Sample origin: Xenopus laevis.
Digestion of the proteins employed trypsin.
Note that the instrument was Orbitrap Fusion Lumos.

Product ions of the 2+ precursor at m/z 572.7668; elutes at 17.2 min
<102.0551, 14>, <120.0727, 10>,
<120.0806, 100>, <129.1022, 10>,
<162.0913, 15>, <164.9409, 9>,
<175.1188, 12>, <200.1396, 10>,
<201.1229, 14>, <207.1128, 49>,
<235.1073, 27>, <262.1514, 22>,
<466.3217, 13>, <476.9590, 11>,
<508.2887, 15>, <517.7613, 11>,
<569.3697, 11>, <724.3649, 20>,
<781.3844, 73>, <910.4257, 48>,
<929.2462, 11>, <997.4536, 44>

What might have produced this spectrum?
FSEGSEFVSR [secure, 99%]

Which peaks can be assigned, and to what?
102.0551: E immonium | 120.0806: F immonium | 175.1188: y1+ | 207.1128: a2+ | 235.1073: b2+ | 262.1514: y2+ | 508.2887: y4+ | 724.3649: y6+ | 781.3844: y7+ | 910.4257: y8+ | 997.4536: y9+

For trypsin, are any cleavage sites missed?
No site was missed.

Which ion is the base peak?
The m/z 120.0806 peak is F immonium, meaning the immonium ion of phenylalanine.